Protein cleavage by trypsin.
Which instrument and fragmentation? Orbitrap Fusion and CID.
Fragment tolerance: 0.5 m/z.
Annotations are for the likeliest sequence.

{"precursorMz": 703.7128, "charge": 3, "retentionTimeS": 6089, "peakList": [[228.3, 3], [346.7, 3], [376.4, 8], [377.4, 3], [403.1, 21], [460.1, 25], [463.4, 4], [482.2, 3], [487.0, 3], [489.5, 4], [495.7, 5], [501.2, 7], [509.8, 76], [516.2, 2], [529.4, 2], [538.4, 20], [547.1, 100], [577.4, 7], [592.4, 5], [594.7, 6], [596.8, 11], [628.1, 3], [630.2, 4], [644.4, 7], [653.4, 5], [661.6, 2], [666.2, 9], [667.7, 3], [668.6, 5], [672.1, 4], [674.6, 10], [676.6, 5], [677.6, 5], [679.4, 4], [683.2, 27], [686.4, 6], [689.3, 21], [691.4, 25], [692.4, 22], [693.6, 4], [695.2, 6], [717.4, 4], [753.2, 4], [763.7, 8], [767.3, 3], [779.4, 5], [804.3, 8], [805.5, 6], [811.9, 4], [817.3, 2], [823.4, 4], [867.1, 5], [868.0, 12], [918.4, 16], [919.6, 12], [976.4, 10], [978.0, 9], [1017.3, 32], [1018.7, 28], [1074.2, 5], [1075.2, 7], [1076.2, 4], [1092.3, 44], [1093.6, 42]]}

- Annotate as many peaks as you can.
  y1 = 376.4; y2 = 463.4; y3 = 577.4; y5 = 779.4; y8 = 1092.3; y8++ = 547.1; y10++ = 653.4; y14++ = 823.4; b4 = 592.4; b5 = 691.4; b6 = 804.3; b7 = 918.4; b8 = 1017.3; b11++ = 666.2; y1 13C = 377.4

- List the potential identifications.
  (+229.16)-FSGAVLNVPDTSDNSK(+229.16)
Certainty: confident
Other candidates: -